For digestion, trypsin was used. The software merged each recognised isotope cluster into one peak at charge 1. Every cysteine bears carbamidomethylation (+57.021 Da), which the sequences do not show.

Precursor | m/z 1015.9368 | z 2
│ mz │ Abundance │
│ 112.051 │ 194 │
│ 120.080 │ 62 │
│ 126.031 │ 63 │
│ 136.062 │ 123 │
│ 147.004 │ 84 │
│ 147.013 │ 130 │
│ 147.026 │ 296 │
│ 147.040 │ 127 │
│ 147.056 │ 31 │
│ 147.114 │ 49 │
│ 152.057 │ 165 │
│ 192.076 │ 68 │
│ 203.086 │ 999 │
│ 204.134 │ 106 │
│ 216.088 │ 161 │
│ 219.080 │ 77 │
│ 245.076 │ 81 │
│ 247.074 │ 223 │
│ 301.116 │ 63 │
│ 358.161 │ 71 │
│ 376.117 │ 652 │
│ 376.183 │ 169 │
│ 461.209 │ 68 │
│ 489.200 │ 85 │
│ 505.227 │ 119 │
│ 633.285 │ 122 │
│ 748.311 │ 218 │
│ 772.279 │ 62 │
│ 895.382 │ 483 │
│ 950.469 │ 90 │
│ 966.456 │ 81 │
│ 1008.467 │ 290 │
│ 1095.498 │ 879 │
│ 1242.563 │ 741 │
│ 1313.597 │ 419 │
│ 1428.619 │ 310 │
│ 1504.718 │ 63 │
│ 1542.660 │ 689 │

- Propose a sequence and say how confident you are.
  MDEINDAFSLFDQEGDGK (0.99)

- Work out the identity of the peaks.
  147.11: y1 | 204.13: y2 | 376.18: y4 | 505.23: y5 | 633.29: y6 | 748.31: y7 | 895.38: y8 | 1008.47: y9 | 1095.50: y10 | 1242.56: y11 | 1313.60: y12 | 1428.62: y13 | 1542.66: y14 | 247.07: b2 | 376.12: b3 | 489.20: b4 | 772.28: b7-NH3 | 219.08: a2 | 461.21: a4 | 245.08: internal DE | 301.12: internal NDA | 358.16: internal DEI | 120.08: immonium F

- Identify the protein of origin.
  EF-hand domain-containing protein (A0A913X7K1), residues 9 to 26.

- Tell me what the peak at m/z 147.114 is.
  m/z 147.114 is assigned as y1, that is, the last residue (K), charge 1+.

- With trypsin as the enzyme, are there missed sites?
  No.

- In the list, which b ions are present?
  b2, b3 and b4.